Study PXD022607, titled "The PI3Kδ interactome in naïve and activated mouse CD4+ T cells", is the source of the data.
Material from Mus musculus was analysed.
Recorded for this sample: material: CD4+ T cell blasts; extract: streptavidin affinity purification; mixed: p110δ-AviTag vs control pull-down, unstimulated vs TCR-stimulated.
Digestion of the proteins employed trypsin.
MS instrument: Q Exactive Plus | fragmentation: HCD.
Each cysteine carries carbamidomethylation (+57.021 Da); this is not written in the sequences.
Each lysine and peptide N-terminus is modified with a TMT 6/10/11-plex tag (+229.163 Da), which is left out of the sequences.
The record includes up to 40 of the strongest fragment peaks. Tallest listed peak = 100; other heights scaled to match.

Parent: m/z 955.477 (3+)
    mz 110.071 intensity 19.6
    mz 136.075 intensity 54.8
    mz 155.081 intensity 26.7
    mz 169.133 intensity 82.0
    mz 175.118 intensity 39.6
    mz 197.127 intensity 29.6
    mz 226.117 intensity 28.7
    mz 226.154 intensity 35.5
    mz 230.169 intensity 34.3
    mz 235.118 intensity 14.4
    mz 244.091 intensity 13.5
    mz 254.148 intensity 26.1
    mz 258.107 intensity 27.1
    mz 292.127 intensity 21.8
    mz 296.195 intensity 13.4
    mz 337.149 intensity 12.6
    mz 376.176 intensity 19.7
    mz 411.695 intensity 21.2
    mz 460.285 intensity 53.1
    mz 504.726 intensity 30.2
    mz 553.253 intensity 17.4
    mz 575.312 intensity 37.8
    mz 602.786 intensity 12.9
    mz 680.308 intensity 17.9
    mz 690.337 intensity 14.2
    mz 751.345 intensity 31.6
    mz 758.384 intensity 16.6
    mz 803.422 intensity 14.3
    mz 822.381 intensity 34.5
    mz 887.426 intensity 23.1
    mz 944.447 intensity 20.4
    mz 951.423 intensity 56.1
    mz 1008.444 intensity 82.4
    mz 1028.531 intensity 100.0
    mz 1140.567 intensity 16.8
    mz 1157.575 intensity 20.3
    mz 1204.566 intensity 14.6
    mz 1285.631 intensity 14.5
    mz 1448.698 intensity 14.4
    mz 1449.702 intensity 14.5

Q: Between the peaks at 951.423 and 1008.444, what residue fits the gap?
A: It works out to 57.021, which fits glycine (G) (residue mass 57.021).

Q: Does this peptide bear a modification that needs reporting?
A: Yes, the following: oxidation on M4.

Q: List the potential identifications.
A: ESSM[Oxidation]AAEGPVVLYQEPQLDDATLR
Estimated confidence: very high

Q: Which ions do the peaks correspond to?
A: y1 +R = 175.118 | y4 +ATL = 460.285 | y5 +D = 575.312 | y6 +D = 690.337 | y7 +L = 803.422 | y9 +PQ = 1028.531 | y10 +E = 1157.575 | y11 +Q = 1285.631 | y12 +Y = 1448.698 | b4 = 680.308 | b5 +A = 751.345 | b6 +A = 822.381 | b7 +E = 951.423 | b8 +G = 1008.444 | b10 +PV = 1204.566 | b6-64 = 758.384 | b7-64 = 887.426 | b8-64 = 944.447 | b10-64 = 1140.567 | internal GP = 155.081 | internal PV-28 = 169.133 | internal PV = 197.127 | internal PQ = 226.117 | internal GPV = 254.148 | internal QE = 258.107 | internal YQ = 292.127 | internal PVV = 296.195 | imm(Y) = 136.075 | tag ion = 230.169 | y12 13C = 1449.702